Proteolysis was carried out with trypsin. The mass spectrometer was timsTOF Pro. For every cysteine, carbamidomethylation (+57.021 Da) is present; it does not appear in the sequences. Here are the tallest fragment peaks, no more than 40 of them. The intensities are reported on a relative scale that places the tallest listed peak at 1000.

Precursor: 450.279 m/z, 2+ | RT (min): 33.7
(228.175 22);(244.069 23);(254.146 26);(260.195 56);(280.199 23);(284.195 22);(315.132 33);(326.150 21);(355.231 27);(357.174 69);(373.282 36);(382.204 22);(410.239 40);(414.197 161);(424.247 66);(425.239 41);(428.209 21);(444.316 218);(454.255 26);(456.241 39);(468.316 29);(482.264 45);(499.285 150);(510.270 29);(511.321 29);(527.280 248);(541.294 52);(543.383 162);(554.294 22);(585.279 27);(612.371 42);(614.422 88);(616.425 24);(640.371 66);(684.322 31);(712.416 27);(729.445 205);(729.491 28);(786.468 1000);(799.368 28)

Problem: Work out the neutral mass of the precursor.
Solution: The calculation (m/z − 1.00728) × 2 returns 898.543 Da.

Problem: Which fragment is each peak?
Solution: {"y2": 260.195, "internal-VAL": 284.195, "internal-AVAL": 355.231, "b4": 357.174, "y3": 373.282, "y4": 444.316, "b5": 456.241, "a6": 499.285, "b6": 527.280, "y5": 543.383, "a7": 612.371, "y6": 614.422, "b7": 640.371, "y7-NH3": 712.416, "y7": 729.445, "y8": 786.468}

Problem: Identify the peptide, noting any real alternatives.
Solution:
- IGDAVALLK (confident)

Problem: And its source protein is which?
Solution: PaaI-family thioesterase (CCNA_03760, A0A0H3CE86), residues 31 to 39.

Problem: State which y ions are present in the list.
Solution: y2, y3, y4, y5, y6, y7 and y8.

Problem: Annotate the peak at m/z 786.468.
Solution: The signal at m/z 786.468 is annotated y8: the last 8 residues (GDAVALLK), charge 1+.